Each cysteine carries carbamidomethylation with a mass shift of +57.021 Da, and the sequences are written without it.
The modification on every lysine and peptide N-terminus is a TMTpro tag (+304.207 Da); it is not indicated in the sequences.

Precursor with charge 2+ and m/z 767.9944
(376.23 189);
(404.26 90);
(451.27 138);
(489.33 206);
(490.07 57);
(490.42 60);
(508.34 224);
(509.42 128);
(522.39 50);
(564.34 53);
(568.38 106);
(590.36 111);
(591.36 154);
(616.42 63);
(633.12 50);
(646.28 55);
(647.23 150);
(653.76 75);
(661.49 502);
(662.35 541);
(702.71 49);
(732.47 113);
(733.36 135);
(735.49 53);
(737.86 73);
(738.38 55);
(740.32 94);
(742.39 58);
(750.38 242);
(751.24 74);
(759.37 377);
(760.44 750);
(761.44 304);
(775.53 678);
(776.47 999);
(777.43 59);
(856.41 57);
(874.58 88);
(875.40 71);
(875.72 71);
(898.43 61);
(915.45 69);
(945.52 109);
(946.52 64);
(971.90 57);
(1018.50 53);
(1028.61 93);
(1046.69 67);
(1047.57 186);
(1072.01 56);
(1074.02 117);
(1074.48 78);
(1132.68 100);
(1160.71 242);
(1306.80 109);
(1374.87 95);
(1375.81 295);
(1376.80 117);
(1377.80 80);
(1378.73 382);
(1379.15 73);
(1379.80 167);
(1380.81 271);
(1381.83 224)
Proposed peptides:
* ALTAVPGIGK, 0.99
Elemental formula: C58[13C]14H125N13[15N]4O18 | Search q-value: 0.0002 | From protein: Holliday junction branch migration complex subunit RuvA (ruvA, A0ABY3WT72) | Location: 108-117 | Organism: Streptomyces formicae | Neutral mass: 1533.974 Da
Peak annotations:
(376.23 189) <b1>;
(404.26 90) <unassigned>;
(451.27 138) <y1>;
(489.33 206) <b2>;
(490.07 57) <unassigned>;
(490.42 60) <unassigned>;
(508.34 224) <y2>;
(509.42 128) <unassigned>;
(522.39 50) <unassigned>;
(564.34 53) <unassigned>;
(568.38 106) <unassigned>;
(590.36 111) <b3>;
(591.36 154) <unassigned>;
(616.42 63) <unassigned>;
(633.12 50) <unassigned>;
(646.28 55) <unassigned>;
(647.23 150) <unassigned>;
(653.76 75) <unassigned>;
(661.49 502) <b4>;
(662.35 541) <unassigned>;
(702.71 49) <unassigned>;
(732.47 113) <a5>;
(733.36 135) <unassigned>;
(735.49 53) <unassigned>;
(737.86 73) <unassigned>;
(738.38 55) <unassigned>;
(740.32 94) <unassigned>;
(742.39 58) <b5-H2O>;
(750.38 242) <unassigned>;
(751.24 74) <unassigned>;
(759.37 377) <precursor-H2O^2+>;
(760.44 750) <b5>;
(761.44 304) <b5 isotope>;
(775.53 678) <y5>;
(776.47 999) <unassigned>;
(777.43 59) <unassigned>;
(856.41 57) <unassigned>;
(874.58 88) <y6>;
(875.40 71) <unassigned>;
(875.72 71) <unassigned>;
(898.43 61) <unassigned>;
(915.45 69) <unassigned>;
(945.52 109) <y7>;
(946.52 64) <y7 isotope>;
(971.90 57) <unassigned>;
(1018.50 53) <unassigned>;
(1028.61 93) <y8-H2O>;
(1046.69 67) <y8>;
(1047.57 186) <unassigned>;
(1072.01 56) <unassigned>;
(1074.02 117) <unassigned>;
(1074.48 78) <unassigned>;
(1132.68 100) <unassigned>;
(1160.71 242) <unassigned>;
(1306.80 109) <unassigned>;
(1374.87 95) <unassigned>;
(1375.81 295) <unassigned>;
(1376.80 117) <unassigned>;
(1377.80 80) <unassigned>;
(1378.73 382) <unassigned>;
(1379.15 73) <unassigned>;
(1379.80 167) <unassigned>;
(1380.81 271) <unassigned>;
(1381.83 224) <unassigned>

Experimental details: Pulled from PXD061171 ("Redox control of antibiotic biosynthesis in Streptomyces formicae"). In terms of species, the sample is from Streptomyces formicae. The sample: material: whole-cell biomass; medium: SFM agar; time: 5 days growth. Proteins were digested with trypsin. MS2 spectra: CID, acquired on Orbitrap Eclipse. Expect fragment mass errors of up to 0.5 m/z.